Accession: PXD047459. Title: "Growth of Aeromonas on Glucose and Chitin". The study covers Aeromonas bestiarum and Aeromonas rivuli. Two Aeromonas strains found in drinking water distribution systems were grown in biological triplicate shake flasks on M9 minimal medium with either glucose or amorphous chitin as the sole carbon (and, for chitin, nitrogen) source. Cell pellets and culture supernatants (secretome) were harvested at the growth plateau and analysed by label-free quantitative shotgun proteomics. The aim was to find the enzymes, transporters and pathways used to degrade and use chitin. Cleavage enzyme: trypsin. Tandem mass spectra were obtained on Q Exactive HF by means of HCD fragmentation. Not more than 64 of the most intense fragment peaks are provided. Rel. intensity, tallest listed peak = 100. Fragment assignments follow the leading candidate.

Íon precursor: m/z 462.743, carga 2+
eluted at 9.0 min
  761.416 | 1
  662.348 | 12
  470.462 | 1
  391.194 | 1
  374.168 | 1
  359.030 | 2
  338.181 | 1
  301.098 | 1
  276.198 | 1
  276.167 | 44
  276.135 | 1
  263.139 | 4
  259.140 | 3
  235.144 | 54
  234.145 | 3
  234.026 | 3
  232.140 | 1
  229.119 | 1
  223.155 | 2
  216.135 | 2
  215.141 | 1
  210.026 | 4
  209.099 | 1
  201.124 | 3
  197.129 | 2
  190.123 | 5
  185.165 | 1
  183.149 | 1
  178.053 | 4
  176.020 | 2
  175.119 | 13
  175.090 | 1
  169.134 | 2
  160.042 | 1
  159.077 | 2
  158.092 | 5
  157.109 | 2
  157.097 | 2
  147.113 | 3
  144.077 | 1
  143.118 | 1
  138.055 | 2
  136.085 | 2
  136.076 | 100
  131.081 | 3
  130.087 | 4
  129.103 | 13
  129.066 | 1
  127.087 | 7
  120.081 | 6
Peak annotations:
ion	m/z
y1 +R	175.119
y2 +T	276.167
y3 +D	391.194
y6 +SAL	662.348
y7 +V	761.416
b2 +YV	263.139
y1-H2O	157.109
y1-NH3	158.092
y2-NH3	259.140
y3-NH3	374.168
a2	235.144
internal-SA-CO	131.081
internal-SA	159.077
internal-LD-CO	201.124
internal-LD	229.119
immonium Y	136.076
Peptide candidates: {"YVSALDTR": 0.98}
Elemental formula: C40H65N11O14 | Calculated monoisotopic mass: 923.4712 Da | Intensity explained: 74% | Bond coverage: 5 of 7